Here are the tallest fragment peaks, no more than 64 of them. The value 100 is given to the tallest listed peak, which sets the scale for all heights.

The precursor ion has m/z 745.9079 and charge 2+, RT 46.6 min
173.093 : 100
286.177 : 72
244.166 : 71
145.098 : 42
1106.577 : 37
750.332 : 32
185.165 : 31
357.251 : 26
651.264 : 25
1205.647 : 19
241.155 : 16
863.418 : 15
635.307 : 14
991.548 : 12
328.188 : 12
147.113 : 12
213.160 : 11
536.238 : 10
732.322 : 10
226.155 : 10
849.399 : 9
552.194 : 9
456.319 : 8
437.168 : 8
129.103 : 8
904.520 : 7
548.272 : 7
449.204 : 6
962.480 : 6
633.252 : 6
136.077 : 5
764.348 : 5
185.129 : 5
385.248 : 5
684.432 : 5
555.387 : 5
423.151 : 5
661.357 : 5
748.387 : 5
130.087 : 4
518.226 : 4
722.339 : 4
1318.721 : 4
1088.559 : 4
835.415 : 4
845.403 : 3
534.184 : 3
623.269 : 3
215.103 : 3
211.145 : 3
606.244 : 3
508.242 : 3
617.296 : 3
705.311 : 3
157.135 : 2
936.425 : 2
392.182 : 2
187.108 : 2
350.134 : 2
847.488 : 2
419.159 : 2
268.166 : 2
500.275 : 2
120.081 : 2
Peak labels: y1-H2O at 129.103, y1-NH3 at 130.087, Imm-Y at 136.077, a2 at 145.098, y1 at 147.113, AL-CO internal at 157.135, b2 at 173.093, AL internal at 185.129, LV-CO internal at 185.165, VD-CO internal at 187.108, IP internal at 211.145, LV internal at 213.160, VD internal at 215.103, y2-H2O at 226.155, y2 at 244.166, b3-H2O at 268.166, b3 at 286.177, LVD internal at 328.188, GYE internal at 350.134, y3 at 357.251, b4 at 385.248, YEV internal at 392.182, DSGY internal at 423.151, SGYE internal at 437.168, GYEV internal at 449.204, y4 at 456.319, b5 at 500.275, y5 at 555.387, y6 at 684.432, y7 at 847.488, y8 at 904.520, b9 at 936.425, y9 at 991.548, y10-H2O at 1088.559, y10 at 1106.577, y11 at 1205.647, y12 at 1318.721
Likeliest peptide: TALVDSGYEVVIPK (prob. 0.99)
Cleavages seen: 12 of 13

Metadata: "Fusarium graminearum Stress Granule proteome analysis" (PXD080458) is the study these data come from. The biological source of the sample is Fusarium graminearum. Sample details: extract: stress granule-enriched fraction. Digestion protease: trypsin. Acquired on Q Exactive.